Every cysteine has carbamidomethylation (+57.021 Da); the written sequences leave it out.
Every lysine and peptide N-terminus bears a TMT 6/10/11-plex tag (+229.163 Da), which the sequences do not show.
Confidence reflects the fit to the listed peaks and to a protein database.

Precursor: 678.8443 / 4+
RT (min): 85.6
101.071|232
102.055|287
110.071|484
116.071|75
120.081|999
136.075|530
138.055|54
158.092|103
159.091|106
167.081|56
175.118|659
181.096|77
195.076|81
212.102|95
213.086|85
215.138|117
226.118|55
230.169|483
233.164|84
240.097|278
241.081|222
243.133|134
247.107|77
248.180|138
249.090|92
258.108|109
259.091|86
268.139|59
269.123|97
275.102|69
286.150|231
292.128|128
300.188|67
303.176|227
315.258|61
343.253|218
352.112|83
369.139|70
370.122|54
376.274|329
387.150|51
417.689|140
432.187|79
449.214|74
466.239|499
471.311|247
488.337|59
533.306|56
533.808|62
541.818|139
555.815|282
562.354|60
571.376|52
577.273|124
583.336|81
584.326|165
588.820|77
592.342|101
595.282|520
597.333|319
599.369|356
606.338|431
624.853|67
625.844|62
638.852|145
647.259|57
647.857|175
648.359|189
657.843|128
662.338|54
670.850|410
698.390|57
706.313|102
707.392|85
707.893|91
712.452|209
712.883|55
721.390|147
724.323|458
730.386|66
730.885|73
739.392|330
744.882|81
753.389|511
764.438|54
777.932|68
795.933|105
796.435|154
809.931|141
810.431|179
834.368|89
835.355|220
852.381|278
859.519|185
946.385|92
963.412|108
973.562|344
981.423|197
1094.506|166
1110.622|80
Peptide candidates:
* LQQLFNHTM(ox)FILEQEEYQR, probability 99%
Modified residues: oxidation on M9
Elemental formula: C119[13C]4H187N30[15N]O36S
Precursor mass error: -3.7 ppm
Intensity explained: 72%
Order not fixed by the main ion series: M9-F10
Annotation: 175.118 [y1 +R] | 303.176 [y2 +Q] | 466.239 [y3 +Y] | 595.282 [y4 +E] | 724.323 [y5 +E] | 852.381 [y6 +Q] | 981.423 [y7 +E] | 1094.506 [y8 +L] | 343.253 [b1 +L] | 471.311 [b2 +Q] | 599.369 [b3 +Q] | 712.452 [b4 +L] | 859.519 [b5 +F] | 973.562 [b6 +N] | 1110.622 [b7 +H] | 555.815 [b7(2+)] | 606.338 [b8(2+) +T] | 753.389 [b10(2+) +M(ox)F] | 809.931 [b11(2+) +I] | 158.092 [y1-17] | 286.150 [y2-17] | 449.214 [y3-17] | 577.273 [y4-18] | 706.313 [y5-18] | 834.368 [y6-18] | 835.355 [y6-17] | 417.689 [y6-18(2+)] | 963.412 [y7-18] | 597.333 [b8-18(2+)] | 670.850 [b9-18(2+)] | 744.882 [b10-17(2+)] | 315.258 [a1] | 571.376 [a3] | 215.138 [int LE-28] | 240.097 [int EQ-18] | 241.081 [int EE-18] | 243.133 [int LE] | 249.090 [int TM(ox)] | 258.108 [int EQ] | 259.091 [int EE] | 292.128 [int YQ] | 369.139 [int EQE-18] | 387.150 [int EQE] | 101.071 [Imm-Q] | 102.055 [Imm-E] | 110.071 [Imm-H] | 120.081 [Imm-F] | 136.075 [Imm-Y] | 230.169 [tag ion] | 810.431 [b11(2+) 13C]

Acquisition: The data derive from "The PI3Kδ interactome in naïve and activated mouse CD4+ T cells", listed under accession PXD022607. This sample is of Mus musculus origin. Experimental condition: material: CD4+ T cell blasts; extract: streptavidin affinity purification; mixed: p110δ-AviTag vs control pull-down, unstimulated vs TCR-stimulated. Cleaved with trypsin. Note that the data were acquired on Q Exactive Plus with HCD fragmentation.